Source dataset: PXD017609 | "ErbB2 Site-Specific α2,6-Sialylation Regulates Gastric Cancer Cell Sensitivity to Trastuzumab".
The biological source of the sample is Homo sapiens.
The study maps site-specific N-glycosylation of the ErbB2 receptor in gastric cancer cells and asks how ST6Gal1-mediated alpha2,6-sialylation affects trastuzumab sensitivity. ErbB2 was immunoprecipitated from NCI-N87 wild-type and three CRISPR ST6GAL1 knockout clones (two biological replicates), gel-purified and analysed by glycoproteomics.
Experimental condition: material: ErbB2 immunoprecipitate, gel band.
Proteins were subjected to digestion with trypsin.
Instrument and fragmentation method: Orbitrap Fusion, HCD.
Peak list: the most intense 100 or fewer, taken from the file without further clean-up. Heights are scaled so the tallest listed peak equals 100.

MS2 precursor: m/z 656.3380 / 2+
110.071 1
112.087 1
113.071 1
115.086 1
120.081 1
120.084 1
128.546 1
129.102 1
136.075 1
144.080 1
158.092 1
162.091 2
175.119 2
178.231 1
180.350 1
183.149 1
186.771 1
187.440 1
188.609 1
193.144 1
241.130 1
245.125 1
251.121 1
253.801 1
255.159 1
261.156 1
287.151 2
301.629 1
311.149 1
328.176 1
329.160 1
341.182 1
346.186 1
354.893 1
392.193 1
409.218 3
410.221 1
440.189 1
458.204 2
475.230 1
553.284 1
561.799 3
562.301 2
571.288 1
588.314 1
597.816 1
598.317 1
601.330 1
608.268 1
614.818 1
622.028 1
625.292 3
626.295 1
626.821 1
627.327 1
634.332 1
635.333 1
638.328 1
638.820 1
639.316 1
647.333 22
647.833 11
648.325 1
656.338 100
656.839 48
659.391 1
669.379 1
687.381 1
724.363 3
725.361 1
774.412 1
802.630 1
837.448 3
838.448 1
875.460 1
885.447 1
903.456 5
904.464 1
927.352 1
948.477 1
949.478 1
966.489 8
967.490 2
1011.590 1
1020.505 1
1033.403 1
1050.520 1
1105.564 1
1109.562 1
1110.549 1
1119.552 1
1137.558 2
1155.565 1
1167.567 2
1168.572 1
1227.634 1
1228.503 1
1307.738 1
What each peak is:
175.119  y1
409.218  y3
625.292  y5
724.363  y6
837.448  y7
966.489  y8
561.799  y9++
346.186  b2
475.230  b3
588.314  b4
687.381  b5
774.412  b6
903.456  b7
1050.520  b8
1137.558  b9
158.092  y1-NH3
245.125  y2-NH3
392.193  y3-NH3
608.268  y5-NH3
948.477  y8-H2O
1105.564  y9-NH3
553.284  y9-NH3++
328.176  b2-H2O
329.160  b2-NH3
458.204  b3-NH3
571.288  b4-NH3
885.447  b7-H2O
1119.552  b9-H2O
162.091  a1
659.391  a5
875.460  a7
1109.562  a9
647.333  parent-H2O++
656.338  parent++
112.087  Imm-R-NH3
120.081  Imm-F
410.221  y3 M+1
562.301  y9++ M+1
626.295  y5 M+1
647.833  parent-H2O++ M+1
656.839  parent++ M+1
725.361  y6 M+1
838.448  y7 M+1
904.464  b7 M+1
949.478  y8-H2O M+1
967.490  y8 M+1
ID: [Acetyl]-FRELVSEFSR (prob. 90%)
Modified residues: acetylation on the N-terminus
Precursor mass error: -0.3 ppm
Matched intensity: 93%
Backbone bonds with an ion: 9 of 9
From protein: Receptor tyrosine-protein kinase erbB-2 (ERBB2, P04626)
Protein's organism: Homo sapiens
Measured neutral mass: 1310.661 Da